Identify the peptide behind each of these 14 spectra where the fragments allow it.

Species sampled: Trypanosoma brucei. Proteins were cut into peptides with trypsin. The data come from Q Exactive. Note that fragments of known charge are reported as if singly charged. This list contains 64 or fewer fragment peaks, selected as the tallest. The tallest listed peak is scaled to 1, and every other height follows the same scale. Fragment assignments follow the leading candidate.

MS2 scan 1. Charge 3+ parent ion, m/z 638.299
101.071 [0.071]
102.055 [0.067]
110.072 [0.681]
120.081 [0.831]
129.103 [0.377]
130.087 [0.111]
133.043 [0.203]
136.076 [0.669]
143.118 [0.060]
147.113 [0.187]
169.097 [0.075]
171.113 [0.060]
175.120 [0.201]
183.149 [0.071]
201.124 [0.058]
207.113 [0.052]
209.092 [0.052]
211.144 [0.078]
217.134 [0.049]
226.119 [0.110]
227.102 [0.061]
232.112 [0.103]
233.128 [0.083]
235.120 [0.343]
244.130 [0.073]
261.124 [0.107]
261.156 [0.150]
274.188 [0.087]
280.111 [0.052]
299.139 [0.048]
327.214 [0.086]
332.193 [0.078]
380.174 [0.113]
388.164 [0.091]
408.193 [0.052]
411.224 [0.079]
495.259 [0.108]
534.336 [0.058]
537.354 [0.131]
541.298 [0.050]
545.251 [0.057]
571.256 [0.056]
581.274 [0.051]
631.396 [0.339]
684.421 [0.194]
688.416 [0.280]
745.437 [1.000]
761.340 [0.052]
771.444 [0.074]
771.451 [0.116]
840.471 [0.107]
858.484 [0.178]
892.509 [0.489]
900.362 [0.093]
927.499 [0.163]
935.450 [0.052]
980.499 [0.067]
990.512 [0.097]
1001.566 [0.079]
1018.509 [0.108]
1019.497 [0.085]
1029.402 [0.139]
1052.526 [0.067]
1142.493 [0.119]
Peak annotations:
  147.113 y1+
  261.156 y2+
  332.193 y3+
  495.259 y4+
  235.120 b2+
  545.251 b4+
  1029.402 b8+
  1142.493 b9+
  129.103 y1-H2O+
  130.087 y1-NH3+
  244.130 y2-NH3+
  380.174 b3-H2O+
  761.340 b6-H2O+
  408.193 internal-PYF
  571.256 internal-PYFY
  110.072 H immonium
  120.081 F immonium
  136.076 Y immonium
Matches: {"HPYFYAPELLYYANK and an aluminium ion in place of three protons (+23.958 Da), position not fixed by the fragments": "90%"}

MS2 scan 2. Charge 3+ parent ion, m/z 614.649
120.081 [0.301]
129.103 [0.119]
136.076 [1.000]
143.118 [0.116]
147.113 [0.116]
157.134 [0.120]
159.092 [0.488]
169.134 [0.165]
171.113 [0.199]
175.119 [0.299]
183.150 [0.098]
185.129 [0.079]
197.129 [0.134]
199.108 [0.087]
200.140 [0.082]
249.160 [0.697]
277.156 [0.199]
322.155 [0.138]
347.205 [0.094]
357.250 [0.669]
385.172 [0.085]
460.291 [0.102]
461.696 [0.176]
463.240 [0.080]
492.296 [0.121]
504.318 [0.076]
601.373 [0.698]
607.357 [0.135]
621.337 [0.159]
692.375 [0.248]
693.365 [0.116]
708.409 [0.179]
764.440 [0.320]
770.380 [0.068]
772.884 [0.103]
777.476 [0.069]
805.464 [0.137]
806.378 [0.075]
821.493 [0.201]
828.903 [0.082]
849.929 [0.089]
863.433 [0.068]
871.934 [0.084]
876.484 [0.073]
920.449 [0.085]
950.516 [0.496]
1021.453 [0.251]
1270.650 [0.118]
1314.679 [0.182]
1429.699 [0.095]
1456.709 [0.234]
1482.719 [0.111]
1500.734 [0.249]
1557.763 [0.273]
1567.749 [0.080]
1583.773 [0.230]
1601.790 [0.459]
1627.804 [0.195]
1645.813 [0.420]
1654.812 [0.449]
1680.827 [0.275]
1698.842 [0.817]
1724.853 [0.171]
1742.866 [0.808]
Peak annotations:
  175.119 y1+
  347.205 y3+
  460.291 y4+
  607.357 y5+
  708.409 y6+
  821.493 y7+
  772.884 y14++
  1645.813 y15+
  1742.866 y16+
  871.934 y16++
  197.129 b2+
  1021.453 b10+
  1456.709 y13-NH3+
  1627.804 y15-H2O+
  1724.853 y16-H2O+
  863.433 y16-NH3++
  169.134 a2+
  385.172 internal-PTAD
  120.081 F immonium
Matches: {"VPTADVSVVDLTFIATR with a calcium ion in place of two protons (+37.947 Da) (unlocalised)": "90%"}

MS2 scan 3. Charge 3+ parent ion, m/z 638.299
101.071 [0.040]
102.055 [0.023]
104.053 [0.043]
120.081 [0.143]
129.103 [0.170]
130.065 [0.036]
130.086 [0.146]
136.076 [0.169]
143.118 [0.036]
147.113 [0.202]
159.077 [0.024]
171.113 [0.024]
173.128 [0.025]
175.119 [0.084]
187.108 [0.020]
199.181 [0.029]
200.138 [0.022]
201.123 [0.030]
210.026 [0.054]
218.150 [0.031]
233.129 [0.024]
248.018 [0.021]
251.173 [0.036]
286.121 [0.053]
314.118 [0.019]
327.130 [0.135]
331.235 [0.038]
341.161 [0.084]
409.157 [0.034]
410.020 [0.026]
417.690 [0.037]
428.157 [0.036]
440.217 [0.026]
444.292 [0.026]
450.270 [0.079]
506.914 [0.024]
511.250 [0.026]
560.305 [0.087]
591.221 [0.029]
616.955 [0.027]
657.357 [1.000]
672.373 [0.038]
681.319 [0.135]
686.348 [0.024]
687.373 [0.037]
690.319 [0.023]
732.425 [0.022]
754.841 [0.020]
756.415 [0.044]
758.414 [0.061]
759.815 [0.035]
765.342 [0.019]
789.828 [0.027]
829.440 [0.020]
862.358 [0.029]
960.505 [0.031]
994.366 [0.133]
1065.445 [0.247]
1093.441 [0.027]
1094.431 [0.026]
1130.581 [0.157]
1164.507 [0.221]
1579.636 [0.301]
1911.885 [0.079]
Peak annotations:
  175.119 y1+
  444.292 y4+
  687.373 y6+
  758.414 y7+
  829.440 y8+
  960.505 y9+
  690.319 y13-NH3++
  101.071 Q immonium
  102.055 E immonium
  104.053 M immonium
  136.076 Y immonium
Matches: {"DESSPYAAMMAAQDVVAR at M+1": "65%", "another sequence or form": "35%"}

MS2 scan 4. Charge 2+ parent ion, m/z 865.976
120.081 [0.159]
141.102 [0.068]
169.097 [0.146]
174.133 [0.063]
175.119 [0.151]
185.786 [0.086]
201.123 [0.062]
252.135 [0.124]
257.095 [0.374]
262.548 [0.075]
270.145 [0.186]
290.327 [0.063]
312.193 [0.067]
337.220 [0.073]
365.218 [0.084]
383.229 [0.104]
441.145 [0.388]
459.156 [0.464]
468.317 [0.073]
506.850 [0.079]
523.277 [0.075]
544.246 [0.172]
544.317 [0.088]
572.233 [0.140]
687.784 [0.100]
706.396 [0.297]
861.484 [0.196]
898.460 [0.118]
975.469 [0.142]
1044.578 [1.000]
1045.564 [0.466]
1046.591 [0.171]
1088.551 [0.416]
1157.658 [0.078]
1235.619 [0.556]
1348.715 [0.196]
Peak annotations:
  175.119 y1+
  975.469 y9+
  1088.551 y10+
  1235.619 y11+
  1348.715 y12+
  169.097 b2+
  270.145 b3+
  383.229 b4+
  252.135 b3-H2O+
  365.218 b4-H2O+
  141.102 a2+
  312.193 internal-PTI
  120.081 F immonium
Matches: {"APTIIFIDELDAIGSR": "90%"}
Calculated monoisotopic mass: 1729.9251 Da; Bonds covered: 7 of 15

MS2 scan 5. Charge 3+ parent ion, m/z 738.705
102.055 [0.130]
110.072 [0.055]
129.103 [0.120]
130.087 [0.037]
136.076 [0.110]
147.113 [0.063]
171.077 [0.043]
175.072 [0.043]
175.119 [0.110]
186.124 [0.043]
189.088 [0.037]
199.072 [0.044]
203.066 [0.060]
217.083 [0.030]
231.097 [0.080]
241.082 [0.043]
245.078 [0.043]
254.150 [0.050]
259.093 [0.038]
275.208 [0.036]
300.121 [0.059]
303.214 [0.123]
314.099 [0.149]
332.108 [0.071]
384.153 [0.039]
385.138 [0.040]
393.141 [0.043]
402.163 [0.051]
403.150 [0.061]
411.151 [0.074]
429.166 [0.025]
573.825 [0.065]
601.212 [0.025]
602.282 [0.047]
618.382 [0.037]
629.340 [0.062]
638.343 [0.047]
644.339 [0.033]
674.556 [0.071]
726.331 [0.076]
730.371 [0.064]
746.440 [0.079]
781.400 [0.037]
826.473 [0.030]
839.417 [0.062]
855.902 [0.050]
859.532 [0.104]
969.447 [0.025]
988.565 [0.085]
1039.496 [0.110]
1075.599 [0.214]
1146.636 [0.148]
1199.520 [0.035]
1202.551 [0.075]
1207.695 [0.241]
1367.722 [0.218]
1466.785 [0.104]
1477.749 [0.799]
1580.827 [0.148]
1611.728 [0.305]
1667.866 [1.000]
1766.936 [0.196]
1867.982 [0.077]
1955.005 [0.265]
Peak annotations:
  175.119 y1+
  826.473 y8+
  1207.695 y11+
  1367.722 y12+
  1466.785 y13+
  1580.827 y14+
  1667.866 y15+
  1766.936 y16+
  1867.982 y17+
  1955.005 y18+
  259.093 b2+
  241.082 b2-H2O+
  429.166 b4-H2O+
  102.055 a1+
  231.097 a2+
Matches: {"EESTVSNVC(cam)PQRPSAVVPTR at M+1": "90%"}
Calculated monoisotopic mass: 2212.0906 Da; Bonds covered: 10 of 19

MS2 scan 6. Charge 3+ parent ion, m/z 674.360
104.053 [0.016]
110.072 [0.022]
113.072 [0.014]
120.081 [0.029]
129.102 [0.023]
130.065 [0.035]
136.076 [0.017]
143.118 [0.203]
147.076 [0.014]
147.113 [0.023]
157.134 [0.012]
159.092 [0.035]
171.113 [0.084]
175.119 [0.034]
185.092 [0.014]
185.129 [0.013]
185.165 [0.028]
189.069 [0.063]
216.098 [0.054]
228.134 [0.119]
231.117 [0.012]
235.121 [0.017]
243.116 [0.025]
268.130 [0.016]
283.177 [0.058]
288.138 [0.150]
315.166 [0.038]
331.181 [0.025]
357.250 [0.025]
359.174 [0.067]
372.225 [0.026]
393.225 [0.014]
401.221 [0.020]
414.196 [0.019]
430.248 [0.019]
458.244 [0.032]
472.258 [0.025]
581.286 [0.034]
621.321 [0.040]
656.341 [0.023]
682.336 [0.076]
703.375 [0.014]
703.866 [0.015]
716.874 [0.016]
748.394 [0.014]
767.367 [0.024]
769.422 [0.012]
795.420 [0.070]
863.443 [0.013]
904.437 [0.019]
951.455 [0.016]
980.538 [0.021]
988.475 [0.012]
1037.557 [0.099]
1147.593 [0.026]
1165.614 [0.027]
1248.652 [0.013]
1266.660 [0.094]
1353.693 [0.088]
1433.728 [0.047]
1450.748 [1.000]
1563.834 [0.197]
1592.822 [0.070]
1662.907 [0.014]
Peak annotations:
  175.119 y1+
  393.225 y3+
  581.286 y5+
  682.336 y6+
  795.420 y7+
  980.538 y8+
  1037.557 y9+
  1165.614 y10+
  1266.660 y11+
  1353.693 y12+
  1450.748 y13+
  1563.834 y14+
  1662.907 y15+
  171.113 b2+
  228.134 b3+
  359.174 b4+
  458.244 b5+
  1248.652 y11-H2O+
  1433.728 y13-NH3+
  716.874 y13-H2O++
  143.118 a2+
  331.181 a4+
  430.248 a5+
  185.092 internal-PS
  189.069 internal-GM
  231.117 internal-MV
  288.138 internal-VGM
  401.221 internal-GMVI
  414.196 internal-PSTQ
  656.341 internal-PSTQGK(cam)
  104.053 M immonium
  120.081 F immonium
Matches: {"AVGMVIPSTQGK(cam)LTGMAFR": "90%"}
Calculated monoisotopic mass: 2020.0598 Da; Bonds covered: 15 of 18

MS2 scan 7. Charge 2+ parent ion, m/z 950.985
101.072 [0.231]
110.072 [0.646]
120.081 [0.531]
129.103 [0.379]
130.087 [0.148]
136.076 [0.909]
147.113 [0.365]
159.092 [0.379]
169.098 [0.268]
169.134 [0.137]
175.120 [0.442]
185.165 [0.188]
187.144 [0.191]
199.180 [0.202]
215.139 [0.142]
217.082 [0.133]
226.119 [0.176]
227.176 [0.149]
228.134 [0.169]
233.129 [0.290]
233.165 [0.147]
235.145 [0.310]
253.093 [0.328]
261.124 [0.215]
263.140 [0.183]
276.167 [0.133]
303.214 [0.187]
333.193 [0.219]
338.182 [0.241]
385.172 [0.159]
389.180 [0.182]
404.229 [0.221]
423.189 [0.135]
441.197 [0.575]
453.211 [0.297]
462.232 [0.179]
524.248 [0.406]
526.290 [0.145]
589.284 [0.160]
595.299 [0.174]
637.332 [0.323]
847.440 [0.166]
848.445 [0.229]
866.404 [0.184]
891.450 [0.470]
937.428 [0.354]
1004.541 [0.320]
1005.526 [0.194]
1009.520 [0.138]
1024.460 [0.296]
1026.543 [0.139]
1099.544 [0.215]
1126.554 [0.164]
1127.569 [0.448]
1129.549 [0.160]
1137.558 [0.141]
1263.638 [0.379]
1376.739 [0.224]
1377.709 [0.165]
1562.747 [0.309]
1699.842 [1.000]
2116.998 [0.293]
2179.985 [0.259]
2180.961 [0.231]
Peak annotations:
  175.120 y1+
  276.167 y2+
  462.232 y4+
  891.450 y8+
  1004.541 y9+
  1263.638 y11+
  1376.739 y12+
  1699.842 y15+
  338.182 b3+
  453.211 b4+
  524.248 b5+
  637.332 b6+
  1009.520 b9+
  101.072 Q immonium
  110.072 H immonium
Matches: {"SIHDALC(cam)VISQTIGETR at M+1": "99%"}
Calculated monoisotopic mass: 1898.9520 Da; Bonds covered: 10 of 16

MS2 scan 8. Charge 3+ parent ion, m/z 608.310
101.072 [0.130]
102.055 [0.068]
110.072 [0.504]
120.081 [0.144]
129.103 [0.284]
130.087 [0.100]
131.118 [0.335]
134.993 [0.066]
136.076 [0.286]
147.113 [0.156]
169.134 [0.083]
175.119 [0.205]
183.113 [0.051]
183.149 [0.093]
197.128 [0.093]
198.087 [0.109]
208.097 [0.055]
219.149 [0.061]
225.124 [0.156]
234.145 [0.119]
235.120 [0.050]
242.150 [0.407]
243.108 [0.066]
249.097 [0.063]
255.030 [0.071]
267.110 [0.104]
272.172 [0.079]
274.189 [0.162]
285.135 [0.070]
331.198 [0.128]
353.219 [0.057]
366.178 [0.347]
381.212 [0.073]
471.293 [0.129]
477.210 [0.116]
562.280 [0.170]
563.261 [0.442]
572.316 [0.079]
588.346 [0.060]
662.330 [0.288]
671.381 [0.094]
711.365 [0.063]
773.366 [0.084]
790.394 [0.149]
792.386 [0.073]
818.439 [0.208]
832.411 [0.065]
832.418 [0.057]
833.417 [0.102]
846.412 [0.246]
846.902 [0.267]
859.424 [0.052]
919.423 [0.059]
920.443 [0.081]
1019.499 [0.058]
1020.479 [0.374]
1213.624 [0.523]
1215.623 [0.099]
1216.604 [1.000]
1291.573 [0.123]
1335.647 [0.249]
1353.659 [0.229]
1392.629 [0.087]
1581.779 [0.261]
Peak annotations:
  175.119 y1+
  274.189 y2+
  563.261 y4+
  662.330 y5+
  790.394 y6+
  919.423 y7+
  1020.479 y8+
  1216.604 y10+
  1353.659 y11+
  1581.779 y13+
  242.150 b2+
  773.366 y6-NH3+
  1335.647 y11-H2O+
  846.412 y14-H2O++
  846.902 y14-NH3++
  225.124 b2-NH3+
  169.134 internal-PV-CO
  197.128 internal-PV
  235.120 internal-HP
  249.097 internal-EH-H2O
  267.110 internal-EH
  366.178 internal-VEH
  101.072 Q immonium
  102.055 E immonium
  110.072 H immonium
Matches: {"LQVEHPVTEQVC(cam)Q(deam)VR": "98%"}
Calculated monoisotopic mass: 1821.9043 Da; Bonds covered: 10 of 14

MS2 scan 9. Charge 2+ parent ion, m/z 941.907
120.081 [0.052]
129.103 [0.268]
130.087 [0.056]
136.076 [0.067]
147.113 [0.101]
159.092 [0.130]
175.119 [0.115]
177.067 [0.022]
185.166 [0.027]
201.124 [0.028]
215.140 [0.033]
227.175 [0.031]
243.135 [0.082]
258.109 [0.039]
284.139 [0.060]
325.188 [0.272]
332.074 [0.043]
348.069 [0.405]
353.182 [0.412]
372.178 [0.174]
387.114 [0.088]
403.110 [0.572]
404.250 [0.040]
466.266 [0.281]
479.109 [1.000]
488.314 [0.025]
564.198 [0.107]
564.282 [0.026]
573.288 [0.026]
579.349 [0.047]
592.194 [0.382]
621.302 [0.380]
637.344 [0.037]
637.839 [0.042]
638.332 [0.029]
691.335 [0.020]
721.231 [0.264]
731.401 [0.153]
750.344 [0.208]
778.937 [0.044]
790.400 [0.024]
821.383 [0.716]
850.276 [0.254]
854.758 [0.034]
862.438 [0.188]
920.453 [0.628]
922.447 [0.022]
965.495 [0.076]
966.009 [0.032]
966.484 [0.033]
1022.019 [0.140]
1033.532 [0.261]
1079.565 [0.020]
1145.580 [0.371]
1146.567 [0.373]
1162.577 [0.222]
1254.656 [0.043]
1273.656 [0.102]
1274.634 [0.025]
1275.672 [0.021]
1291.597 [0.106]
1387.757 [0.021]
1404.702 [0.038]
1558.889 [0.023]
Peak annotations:
  147.113 y1+
  404.250 y4+
  564.282 y5+
  621.302 y6+
  750.344 y7+
  821.383 y8+
  920.453 y9+
  1033.532 y10+
  1162.577 y11+
  1404.702 y13+
  332.074 b3+
  479.109 b4+
  592.194 b5+
  721.231 b6+
  850.276 b7+
  129.103 y1-H2O+
  130.087 y1-NH3+
  564.198 a5+
  215.140 internal-LE-CO
  243.135 internal-LE
  258.109 internal-AEG
  372.178 internal-LEE
Matches: {"C(pyrocam)MGM(ox)LEEIVAEGC(cam)SAVK": "55%", "C(pyrocam)M(ox)GMLEEIVAEGC(cam)SAVK": "15%", "another sequence or form": "30%"}
The fragments leave the site open.

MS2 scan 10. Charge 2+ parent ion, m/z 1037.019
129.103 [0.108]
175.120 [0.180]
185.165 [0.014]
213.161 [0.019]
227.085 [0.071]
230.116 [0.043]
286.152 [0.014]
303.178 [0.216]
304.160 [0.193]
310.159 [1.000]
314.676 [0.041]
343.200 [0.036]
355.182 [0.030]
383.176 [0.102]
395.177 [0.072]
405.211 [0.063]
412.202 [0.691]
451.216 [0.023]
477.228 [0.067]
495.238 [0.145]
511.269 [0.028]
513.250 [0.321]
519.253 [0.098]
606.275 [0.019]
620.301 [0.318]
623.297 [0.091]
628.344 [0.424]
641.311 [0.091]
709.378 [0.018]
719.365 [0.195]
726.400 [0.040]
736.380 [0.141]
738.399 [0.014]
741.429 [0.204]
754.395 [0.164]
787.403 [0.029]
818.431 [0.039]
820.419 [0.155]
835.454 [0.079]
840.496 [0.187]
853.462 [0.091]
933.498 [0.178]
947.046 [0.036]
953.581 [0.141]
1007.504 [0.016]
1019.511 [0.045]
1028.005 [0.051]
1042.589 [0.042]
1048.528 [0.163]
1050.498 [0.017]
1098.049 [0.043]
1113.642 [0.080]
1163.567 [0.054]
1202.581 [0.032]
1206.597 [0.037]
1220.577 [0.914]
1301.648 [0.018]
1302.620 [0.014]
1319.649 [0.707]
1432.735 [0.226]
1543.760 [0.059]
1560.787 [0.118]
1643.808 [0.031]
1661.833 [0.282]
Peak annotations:
  175.120 y1+
  304.160 y2+
  405.211 y3+
  519.253 y4+
  620.301 y5+
  719.365 y6+
  820.419 y7+
  933.498 y8+
  1048.528 y9+
  1163.567 y10+
  1220.577 y11+
  1319.649 y12+
  1432.735 y13+
  1560.787 y14+
  1661.833 y15+
  412.202 b2+
  513.250 b3+
  641.311 b4+
  754.395 b5+
  853.462 b6+
  286.152 y2-H2O+
  1301.648 y12-H2O+
  1302.620 y12-NH3+
  1543.760 y14-NH3+
  395.177 b2-NH3+
  495.238 b3-H2O+
  623.297 b4-H2O+
  736.380 b5-H2O+
  835.454 b6-H2O+
  1007.504 b8-H2O+
  726.400 a5+
  1028.005 p-H2O++
  185.165 internal-IV-CO
  213.161 internal-IV
  230.116 internal-TQ
  343.200 internal-TQI
Matches: {"GK(bio)TQIVGDDLTVTNTER": "90%"}
Calculated monoisotopic mass: 2072.0208 Da; Bonds covered: 15 of 16

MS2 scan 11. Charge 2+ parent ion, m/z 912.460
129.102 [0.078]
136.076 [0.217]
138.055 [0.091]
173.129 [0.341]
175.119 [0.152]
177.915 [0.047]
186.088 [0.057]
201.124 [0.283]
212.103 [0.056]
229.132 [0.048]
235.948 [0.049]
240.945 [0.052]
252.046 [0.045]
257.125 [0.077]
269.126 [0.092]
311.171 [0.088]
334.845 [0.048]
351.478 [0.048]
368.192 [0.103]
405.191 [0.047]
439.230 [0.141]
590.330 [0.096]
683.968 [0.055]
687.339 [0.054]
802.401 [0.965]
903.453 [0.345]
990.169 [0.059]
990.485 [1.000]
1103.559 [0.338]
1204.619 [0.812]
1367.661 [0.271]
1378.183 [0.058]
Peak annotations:
  175.119 y1+
  590.330 y5+
  802.401 y7+
  903.453 y8+
  990.485 y9+
  1103.559 y10+
  1204.619 y11+
  1367.661 y12+
  201.124 b2+
  687.339 y6-H2O+
  311.171 b4-H2O+
  368.192 b5-H2O+
  439.230 b6-H2O+
  173.129 a2+
  186.088 internal-AGG
  257.125 internal-AGGA
  136.076 Y immonium
Matches: {"TVAGGAYTLSTPN(deam)NTTVR": "90%", "TVAGGAYTLSTPNN(deam)TTVR": "10%"}
The fragments leave the site open.
Calculated monoisotopic mass: 1822.9061 Da; Bonds covered: 9 of 17

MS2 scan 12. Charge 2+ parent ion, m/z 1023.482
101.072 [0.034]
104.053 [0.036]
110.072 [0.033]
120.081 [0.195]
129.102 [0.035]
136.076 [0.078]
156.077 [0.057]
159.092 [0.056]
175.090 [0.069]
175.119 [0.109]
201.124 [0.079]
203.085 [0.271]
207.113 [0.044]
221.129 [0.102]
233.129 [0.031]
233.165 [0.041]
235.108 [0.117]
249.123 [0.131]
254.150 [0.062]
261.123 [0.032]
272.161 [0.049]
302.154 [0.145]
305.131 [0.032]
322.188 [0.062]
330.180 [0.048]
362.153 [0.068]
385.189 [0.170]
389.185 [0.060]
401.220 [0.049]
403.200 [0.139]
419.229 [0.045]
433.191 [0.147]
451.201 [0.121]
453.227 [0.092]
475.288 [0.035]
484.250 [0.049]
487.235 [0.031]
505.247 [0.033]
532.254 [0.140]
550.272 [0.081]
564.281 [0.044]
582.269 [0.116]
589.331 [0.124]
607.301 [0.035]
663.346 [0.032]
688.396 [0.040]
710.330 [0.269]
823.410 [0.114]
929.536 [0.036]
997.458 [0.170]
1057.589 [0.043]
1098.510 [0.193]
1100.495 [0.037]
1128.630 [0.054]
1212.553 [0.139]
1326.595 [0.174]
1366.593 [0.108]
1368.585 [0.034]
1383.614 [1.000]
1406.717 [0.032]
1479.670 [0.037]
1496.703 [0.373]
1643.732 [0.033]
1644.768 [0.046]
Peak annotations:
  175.119 y1+
  322.188 y2+
  453.227 y3+
  582.269 y4+
  710.330 y5+
  823.410 y6+
  997.458 y7+
  1098.510 y8+
  1212.553 y9+
  1326.595 y10+
  1383.614 y11+
  1496.703 y12+
  203.085 b2+
  302.154 b3+
  403.200 b4+
  550.272 b5+
  663.346 b6+
  1366.593 y11-NH3+
  1479.670 y12-NH3+
  385.189 b4-H2O+
  532.254 b5-H2O+
  175.090 a2+
  201.124 internal-VT
  221.129 internal-TF-CO
  249.123 internal-TF
  254.150 internal-AVT-H2O
  272.161 internal-AVT
  389.185 internal-TC(pam)I
  419.229 internal-AVTF
  101.072 Q immonium
  104.053 M immonium
  120.081 F immonium
Matches: {"MAVTFIGNNTC(pam)IQEMFR": "90%"}
Calculated monoisotopic mass: 2044.9533 Da; Bonds covered: 15 of 16

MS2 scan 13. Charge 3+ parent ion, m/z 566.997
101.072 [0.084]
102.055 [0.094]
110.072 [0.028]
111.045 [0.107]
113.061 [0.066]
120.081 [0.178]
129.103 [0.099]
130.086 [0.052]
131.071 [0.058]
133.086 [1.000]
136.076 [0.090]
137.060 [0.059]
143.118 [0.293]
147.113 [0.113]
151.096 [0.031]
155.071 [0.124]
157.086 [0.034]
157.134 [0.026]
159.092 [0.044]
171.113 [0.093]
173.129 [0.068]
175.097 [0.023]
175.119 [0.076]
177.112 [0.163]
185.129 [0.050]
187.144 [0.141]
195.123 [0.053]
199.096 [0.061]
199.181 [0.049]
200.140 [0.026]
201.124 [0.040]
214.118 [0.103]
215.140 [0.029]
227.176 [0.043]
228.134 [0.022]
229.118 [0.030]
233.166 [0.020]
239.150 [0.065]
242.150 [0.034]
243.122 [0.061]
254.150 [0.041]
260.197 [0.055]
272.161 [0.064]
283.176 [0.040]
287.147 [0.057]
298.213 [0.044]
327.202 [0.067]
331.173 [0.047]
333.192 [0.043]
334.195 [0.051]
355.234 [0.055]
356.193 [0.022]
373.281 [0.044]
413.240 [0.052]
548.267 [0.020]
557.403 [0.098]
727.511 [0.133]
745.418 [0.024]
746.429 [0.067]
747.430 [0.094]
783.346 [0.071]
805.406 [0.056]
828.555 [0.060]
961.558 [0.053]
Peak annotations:
  147.113 y1+
  260.197 y2+
  373.281 y3+
  187.144 y3++
  557.403 y5+
  727.511 y7+
  828.555 y8+
  214.118 b2+
  327.202 b3+
  129.103 y1-H2O+
  130.086 y1-NH3+
  101.072 Q immonium
  102.055 E immonium
Matches: {"VNLQSAQETGIALLLK at M+1": "98%"}
Calculated monoisotopic mass: 1696.9723 Da; Bonds covered: 8 of 15

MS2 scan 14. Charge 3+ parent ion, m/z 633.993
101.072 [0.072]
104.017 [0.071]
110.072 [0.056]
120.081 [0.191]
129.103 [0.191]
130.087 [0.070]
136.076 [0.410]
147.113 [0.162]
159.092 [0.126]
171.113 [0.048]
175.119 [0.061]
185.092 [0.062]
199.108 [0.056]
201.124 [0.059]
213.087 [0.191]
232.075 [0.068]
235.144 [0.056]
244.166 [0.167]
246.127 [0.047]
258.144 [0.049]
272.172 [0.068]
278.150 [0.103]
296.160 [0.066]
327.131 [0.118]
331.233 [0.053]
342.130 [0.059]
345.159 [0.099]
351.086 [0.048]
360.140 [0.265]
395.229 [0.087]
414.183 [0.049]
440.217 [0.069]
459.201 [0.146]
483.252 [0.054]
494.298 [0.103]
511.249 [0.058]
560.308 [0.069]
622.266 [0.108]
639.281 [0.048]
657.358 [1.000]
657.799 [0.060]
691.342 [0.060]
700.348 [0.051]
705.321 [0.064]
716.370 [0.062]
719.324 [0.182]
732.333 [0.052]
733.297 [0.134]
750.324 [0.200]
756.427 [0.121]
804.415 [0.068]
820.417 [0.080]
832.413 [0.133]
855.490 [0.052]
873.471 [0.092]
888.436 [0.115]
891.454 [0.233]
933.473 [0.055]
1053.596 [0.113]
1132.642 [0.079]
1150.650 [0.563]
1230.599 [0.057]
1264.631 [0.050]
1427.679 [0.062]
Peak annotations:
  147.113 y1+
  331.233 y3+
  560.308 y6+
  657.358 y7+
  756.427 y8+
  855.490 y9+
  1053.596 y11+
  1150.650 y12+
  232.075 b2+
  345.159 b3+
  459.201 b4+
  622.266 b5+
  750.324 b6+
  129.103 y1-H2O+
  130.087 y1-NH3+
  201.124 y2-NH3+
  1132.642 y12-H2O+
  733.297 b6-NH3+
  171.113 internal-GI
  199.108 internal-PT
  278.150 internal-PPT-H2O
  296.160 internal-PPT
  327.131 internal-PGGD
  395.229 internal-PPTV
  440.217 internal-PGGDL
  494.298 internal-PPTVV
  511.249 internal-PGGDLA
  101.072 Q immonium
  136.076 Y immonium
Matches: {"C(pam)GINYQPPTVVPGGDLAK": "70%", "another sequence or form": "30%"}